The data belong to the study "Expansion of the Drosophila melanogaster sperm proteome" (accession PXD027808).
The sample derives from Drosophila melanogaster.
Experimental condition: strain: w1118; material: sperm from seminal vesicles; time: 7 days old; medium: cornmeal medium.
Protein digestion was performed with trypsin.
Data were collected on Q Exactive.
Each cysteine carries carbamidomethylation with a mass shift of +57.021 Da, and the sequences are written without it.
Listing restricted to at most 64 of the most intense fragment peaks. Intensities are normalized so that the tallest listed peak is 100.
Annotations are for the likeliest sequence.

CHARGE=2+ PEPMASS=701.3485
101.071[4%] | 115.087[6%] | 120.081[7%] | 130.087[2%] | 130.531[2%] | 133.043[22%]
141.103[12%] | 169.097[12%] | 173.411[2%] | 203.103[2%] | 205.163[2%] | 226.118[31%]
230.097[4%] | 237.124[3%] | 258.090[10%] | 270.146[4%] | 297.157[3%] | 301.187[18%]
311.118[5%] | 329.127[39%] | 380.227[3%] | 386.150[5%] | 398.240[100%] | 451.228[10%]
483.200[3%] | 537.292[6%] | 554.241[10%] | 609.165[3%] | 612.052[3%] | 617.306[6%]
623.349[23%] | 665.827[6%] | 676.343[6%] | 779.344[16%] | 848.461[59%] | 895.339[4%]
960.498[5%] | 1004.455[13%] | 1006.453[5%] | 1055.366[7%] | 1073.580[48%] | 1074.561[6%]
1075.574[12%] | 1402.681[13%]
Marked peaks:
Imm-Q: 101.071
y1-NH3: 130.087
Imm-C(cam): 133.043
a2: 141.103
b2: 169.097
PQ internal: 226.118
PC-CO internal: 230.097
PC internal: 258.090
y3: 301.187
b3-H2O: 311.118
b3: 329.127
y4-H2O: 380.227
CPQ internal: 386.150
y4: 398.240
PQPQ internal: 451.228
PCPQ internal: 483.200
y10 2+: 537.292
b5: 554.241
y11 2+: 617.306
y6: 623.349
y12 2+: 665.827
PQPQPQ internal: 676.343
b7: 779.344
y8: 848.461
b9: 1004.455
y10: 1073.580
Best hit: APCPQPQPQPPGK
How sure: 0.99
Competing matches: n/a
Mods: only the fixed ones; Molecular formula: C61H96N18O18S; Calculated monoisotopic mass: 1400.6871 Da; Bonds covered: 7 of 12; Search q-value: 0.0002; Precursor neutral mass: 1400.682 Da